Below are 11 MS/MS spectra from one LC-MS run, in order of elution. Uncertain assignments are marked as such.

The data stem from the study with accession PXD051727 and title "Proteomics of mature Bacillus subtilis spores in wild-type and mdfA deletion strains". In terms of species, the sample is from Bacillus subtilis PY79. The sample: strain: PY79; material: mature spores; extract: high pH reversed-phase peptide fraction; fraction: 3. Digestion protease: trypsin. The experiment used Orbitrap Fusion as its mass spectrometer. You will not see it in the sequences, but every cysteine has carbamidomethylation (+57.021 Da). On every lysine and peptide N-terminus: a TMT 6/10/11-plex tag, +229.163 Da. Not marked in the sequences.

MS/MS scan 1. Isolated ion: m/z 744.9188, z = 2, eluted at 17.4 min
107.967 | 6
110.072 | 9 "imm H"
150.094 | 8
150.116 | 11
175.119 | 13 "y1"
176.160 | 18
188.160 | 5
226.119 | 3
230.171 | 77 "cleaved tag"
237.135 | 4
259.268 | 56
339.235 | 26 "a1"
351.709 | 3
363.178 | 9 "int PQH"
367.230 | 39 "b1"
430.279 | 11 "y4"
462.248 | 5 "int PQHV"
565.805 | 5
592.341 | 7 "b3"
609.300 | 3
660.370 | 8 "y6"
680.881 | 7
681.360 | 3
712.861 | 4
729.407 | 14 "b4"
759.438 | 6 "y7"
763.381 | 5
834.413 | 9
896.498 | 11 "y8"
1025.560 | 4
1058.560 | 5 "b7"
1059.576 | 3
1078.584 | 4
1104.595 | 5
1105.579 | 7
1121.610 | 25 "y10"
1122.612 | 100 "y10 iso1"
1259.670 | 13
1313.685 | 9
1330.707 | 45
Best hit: HPQHVTEAALR via the M+1 peak (prob. 99%)

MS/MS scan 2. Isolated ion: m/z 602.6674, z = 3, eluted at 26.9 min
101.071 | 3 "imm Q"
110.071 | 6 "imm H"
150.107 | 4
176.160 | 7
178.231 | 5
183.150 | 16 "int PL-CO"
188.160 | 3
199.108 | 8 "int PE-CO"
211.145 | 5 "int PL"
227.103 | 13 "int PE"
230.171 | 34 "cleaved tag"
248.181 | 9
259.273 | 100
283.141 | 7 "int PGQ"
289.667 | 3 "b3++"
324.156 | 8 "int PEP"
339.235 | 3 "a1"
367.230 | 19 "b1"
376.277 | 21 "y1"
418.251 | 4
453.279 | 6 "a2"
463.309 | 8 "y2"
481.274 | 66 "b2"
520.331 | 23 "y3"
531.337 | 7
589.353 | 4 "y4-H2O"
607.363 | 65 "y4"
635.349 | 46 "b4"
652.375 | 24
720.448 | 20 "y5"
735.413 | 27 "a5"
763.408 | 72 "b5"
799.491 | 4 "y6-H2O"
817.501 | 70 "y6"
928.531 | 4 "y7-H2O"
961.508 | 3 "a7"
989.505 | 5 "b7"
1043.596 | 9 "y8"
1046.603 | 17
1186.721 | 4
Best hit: HNPGQPEPLSGSK (prob. 99%)

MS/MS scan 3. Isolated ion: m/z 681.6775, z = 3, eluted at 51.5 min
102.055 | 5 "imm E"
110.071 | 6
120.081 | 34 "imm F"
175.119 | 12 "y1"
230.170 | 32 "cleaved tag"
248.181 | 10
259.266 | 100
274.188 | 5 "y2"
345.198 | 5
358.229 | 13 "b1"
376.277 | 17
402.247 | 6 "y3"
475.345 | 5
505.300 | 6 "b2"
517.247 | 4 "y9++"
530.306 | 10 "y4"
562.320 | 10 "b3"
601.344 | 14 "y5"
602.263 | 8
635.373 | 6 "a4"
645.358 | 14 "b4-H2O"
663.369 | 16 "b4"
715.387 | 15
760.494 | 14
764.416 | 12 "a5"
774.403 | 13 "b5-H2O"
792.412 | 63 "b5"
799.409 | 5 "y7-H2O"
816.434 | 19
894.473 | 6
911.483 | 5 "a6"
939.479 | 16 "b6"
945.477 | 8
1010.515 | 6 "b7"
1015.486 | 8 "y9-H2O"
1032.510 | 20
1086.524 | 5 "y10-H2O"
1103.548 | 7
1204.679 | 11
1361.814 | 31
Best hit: QFGTEFASETDAQQVR (prob. 90%)

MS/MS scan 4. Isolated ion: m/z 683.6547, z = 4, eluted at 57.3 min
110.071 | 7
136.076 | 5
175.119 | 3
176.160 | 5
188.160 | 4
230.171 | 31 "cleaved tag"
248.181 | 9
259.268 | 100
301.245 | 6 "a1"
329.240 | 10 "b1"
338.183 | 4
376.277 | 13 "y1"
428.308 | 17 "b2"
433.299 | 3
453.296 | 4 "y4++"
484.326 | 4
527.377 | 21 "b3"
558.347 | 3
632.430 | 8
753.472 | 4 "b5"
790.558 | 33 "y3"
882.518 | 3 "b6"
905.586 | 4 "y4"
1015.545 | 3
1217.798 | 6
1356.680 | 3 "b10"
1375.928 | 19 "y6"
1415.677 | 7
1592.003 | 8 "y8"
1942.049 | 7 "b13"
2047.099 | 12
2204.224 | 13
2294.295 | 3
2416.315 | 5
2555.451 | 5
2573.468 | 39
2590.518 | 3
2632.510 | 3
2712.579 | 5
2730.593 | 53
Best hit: VVVPEEEETDIKN[Deamidated]GKK (prob. 99%)

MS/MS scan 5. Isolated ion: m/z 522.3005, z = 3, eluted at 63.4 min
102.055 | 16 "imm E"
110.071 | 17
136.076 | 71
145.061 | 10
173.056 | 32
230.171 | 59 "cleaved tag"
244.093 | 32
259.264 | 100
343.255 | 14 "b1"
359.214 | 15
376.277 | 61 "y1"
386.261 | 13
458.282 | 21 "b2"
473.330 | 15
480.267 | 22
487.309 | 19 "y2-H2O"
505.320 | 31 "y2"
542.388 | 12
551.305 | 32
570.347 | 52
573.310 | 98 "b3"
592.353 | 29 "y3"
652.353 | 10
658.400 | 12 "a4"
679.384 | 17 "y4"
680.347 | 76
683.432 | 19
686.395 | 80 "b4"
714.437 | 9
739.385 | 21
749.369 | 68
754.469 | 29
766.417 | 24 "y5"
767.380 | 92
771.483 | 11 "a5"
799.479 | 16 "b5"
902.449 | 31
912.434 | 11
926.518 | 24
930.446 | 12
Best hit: IN[Deamidated]DLLSSSEK (prob. 99%)

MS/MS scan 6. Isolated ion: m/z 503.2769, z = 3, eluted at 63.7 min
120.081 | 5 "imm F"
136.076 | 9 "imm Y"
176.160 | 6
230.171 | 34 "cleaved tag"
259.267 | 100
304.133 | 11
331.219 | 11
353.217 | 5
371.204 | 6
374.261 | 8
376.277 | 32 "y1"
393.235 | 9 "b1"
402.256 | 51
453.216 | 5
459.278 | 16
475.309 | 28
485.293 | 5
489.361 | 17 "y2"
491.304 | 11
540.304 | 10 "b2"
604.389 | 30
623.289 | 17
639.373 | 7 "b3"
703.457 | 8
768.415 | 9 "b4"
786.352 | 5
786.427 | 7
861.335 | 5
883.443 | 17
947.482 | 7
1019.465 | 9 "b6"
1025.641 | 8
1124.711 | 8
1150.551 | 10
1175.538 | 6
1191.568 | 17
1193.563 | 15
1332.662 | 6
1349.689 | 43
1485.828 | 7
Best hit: YFVENDIK with a sodium ion in place of a proton (+21.982 Da); the site is not settled (prob. 90%)

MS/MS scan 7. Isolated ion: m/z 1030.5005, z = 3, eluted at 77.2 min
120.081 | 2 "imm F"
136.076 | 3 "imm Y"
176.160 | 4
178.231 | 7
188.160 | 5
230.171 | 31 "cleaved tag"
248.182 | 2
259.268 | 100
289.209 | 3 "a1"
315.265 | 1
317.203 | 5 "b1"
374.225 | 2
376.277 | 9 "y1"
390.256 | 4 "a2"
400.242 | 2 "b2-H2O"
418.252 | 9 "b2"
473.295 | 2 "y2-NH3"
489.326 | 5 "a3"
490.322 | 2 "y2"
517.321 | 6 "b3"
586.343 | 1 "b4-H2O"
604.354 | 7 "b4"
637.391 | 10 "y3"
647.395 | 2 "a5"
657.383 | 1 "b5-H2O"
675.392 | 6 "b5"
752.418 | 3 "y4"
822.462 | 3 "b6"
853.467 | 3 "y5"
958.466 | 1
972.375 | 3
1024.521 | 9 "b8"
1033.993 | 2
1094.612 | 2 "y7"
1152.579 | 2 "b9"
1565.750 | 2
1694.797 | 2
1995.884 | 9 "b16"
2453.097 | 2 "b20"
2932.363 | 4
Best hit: STVSAFSDQYQQETGDQLTDFNK with a sodium ion in place of a proton (+21.982 Da); the site is not settled (prob. 90%)

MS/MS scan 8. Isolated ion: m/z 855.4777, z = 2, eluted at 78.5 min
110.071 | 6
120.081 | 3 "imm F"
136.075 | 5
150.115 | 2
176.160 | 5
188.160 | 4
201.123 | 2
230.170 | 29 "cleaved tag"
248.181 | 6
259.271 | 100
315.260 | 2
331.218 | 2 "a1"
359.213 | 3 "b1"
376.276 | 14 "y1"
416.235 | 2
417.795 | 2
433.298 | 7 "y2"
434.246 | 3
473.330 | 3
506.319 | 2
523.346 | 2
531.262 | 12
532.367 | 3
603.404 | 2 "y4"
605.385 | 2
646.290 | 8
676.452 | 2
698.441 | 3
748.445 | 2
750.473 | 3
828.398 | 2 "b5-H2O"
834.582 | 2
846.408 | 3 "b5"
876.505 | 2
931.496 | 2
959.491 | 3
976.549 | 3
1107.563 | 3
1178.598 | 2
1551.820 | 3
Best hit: EQEETFLIGGK via the M+1 peak (prob. 60%); or EQEETLFIGGK via the M+1 peak (prob. 20%)
These differ by one swap of neighbours.

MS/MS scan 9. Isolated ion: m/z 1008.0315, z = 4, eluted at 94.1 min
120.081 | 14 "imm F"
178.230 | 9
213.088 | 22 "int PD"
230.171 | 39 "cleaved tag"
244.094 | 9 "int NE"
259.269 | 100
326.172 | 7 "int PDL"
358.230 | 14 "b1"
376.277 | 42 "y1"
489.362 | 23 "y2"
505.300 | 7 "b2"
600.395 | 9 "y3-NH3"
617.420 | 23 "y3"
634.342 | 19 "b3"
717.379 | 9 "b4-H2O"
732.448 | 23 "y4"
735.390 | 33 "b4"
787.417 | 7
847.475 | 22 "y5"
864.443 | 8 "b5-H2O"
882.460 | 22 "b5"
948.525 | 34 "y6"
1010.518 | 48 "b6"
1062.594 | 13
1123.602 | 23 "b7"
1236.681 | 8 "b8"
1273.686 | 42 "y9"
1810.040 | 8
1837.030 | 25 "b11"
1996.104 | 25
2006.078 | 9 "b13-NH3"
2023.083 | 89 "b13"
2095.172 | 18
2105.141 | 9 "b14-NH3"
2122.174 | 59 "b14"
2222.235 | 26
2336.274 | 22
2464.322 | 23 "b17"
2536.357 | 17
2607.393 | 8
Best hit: QFETFQILNEKGEVVNEAAM[Oxidation]PDLTDDQLK via the M+3 peak (prob. 80%); or QFETFQILNEKGEVVN[Deamidated]EAAM[Oxidation]PDLTDDQLK via the M+2 peak (prob. 15%)
Either deamidation, or the instrument picked a heavier isotope.

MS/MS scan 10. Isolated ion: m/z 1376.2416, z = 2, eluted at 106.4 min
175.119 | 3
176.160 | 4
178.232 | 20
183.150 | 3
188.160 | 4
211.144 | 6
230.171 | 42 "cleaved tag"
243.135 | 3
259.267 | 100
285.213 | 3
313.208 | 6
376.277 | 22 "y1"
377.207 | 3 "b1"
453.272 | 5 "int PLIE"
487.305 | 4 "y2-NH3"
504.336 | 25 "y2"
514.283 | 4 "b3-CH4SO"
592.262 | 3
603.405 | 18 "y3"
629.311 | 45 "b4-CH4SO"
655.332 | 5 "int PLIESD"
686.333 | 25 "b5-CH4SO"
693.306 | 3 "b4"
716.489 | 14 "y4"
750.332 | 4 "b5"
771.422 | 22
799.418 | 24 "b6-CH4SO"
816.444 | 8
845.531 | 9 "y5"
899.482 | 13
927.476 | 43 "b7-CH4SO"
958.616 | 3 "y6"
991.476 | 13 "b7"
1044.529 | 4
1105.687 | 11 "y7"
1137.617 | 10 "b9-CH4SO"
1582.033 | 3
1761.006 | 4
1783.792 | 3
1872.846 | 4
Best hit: M[Oxidation]SNDGLQPLIESDFIEIVQK via the M+1 peak (prob. 99%)

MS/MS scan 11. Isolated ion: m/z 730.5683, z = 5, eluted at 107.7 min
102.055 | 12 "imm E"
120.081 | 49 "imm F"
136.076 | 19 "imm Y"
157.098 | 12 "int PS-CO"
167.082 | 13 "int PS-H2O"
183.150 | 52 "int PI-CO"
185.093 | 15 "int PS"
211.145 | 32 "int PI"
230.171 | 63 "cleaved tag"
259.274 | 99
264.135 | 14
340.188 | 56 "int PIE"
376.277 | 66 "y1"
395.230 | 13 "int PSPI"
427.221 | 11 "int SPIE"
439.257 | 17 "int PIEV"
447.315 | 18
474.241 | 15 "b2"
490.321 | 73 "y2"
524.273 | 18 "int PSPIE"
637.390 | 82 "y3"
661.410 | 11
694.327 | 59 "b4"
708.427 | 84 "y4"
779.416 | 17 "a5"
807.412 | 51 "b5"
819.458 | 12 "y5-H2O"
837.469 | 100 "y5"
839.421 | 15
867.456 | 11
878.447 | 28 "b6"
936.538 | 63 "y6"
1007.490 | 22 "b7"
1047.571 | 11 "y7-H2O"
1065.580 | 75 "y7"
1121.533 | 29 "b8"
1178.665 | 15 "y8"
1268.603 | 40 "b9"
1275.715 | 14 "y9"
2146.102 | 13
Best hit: EDYGIAENFLYTLN[Deamidated]GEEPSPIEVEAFNK via the M+1 peak (prob. 80%); or EDYGIAENFLYTLNGEEPSPIEVEAFNK via the M+2 peak (prob. 10%)
Either deamidation, or the instrument picked a heavier isotope.